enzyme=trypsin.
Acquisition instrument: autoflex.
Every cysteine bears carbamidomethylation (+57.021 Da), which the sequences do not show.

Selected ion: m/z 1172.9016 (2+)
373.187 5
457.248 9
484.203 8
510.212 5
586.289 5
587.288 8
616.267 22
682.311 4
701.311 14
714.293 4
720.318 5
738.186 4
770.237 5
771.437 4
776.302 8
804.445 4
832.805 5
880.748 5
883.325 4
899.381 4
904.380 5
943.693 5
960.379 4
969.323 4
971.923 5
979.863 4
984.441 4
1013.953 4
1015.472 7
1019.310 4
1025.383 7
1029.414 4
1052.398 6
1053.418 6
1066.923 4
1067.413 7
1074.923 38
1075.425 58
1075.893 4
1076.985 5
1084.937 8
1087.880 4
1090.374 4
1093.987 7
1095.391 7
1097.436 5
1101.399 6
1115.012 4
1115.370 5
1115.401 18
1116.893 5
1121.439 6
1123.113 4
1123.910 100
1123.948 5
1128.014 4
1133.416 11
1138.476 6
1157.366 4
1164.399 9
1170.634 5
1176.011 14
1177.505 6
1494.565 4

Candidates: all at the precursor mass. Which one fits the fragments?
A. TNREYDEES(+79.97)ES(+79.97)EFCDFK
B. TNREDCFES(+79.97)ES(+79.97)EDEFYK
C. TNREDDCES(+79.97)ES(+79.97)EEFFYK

Which one? B, TNREDCFES(+79.97)ES(+79.97)EDEFYK. Matched b and y fragment ions: 0 for A, 6 for B and 3 for C.

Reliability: secure, 99%
Ion assignments: y3 (457.248) | y4 (586.289) | b5 (616.267) | y5 (701.311) | b6 (776.302) | y7-H3PO4 (899.381) | b15-H3PO4++ (969.323) | b8 (1052.398) | b9-H3PO4 (1121.439) | prec-H3PO4++ (1123.910) | prec-NH3++ (1164.399)